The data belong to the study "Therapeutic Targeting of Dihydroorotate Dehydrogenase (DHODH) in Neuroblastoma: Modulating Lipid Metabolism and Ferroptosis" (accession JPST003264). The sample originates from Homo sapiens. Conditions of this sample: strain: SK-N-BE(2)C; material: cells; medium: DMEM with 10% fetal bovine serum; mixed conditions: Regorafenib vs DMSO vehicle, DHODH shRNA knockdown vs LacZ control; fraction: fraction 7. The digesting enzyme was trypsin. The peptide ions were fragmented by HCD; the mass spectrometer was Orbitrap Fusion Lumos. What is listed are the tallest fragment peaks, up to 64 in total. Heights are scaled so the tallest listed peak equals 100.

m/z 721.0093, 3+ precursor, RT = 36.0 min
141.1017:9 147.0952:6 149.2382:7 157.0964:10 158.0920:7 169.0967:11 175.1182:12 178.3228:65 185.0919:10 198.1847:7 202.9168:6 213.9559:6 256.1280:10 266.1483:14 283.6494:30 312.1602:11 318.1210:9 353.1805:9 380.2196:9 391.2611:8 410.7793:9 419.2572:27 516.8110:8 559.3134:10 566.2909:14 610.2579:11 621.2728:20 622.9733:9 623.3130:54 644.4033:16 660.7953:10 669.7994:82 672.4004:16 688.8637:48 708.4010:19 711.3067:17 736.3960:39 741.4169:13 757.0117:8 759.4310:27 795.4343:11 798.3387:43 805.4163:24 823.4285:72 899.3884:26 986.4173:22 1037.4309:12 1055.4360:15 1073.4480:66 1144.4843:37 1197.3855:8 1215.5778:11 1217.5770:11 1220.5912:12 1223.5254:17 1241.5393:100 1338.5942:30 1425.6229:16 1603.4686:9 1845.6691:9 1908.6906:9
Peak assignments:
y1 +R	175.12
y5	610.26
y6 +T	711.31
y7 +S	798.34
y8 +T	899.39
y9 +S	986.42
y10 +S	1073.45
y11 +A	1144.48
y12 +P	1241.54
y12^2	621.27
y13 +P	1338.59
y13^2	669.80
y14 +S	1425.62
b1 +(tmtpro)-N	419.26
b2 +M(ox)	566.29
b3 +G	623.31
b4 +L	736.40
b5 +S	823.43
y1-NH3	158.09
y2-NH3	318.12
y10-H2O	1055.44
y12-H2O	1223.53
y13-H2O^2	660.80
b3-CH4SO	559.31
b4-CH4SO	672.40
b5-CH4SO	759.43
b5-H2O	805.42
a1	391.26
a4	708.40
a5	795.43
int(PA-CO)	141.10
int(SP-CO)	157.10
int(PA)	169.10
int(SP)	185.09
int(PAS)	256.13
int(PPA)	266.15
int(SPPA)	353.18
Call: (tmtpro)-NM(ox)GLSPPASSTSTSSTC(cam)R (prob. 99%)
Modified residues: a TMTpro tag on the N-terminus, oxidation on M2 and carbamidomethylation on C17
Calculated monoisotopic mass: 2160.0112 Da
Precursor error: -2.4 ppm
Share of listed intensity explained: 73%
Bonds covered: 14 of 17
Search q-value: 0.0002
From protein: Chromobox protein homolog 8 (CBX8, Q9HC52)
Protein's organism: Homo sapiens
Order not shown by the fragments: S14-C17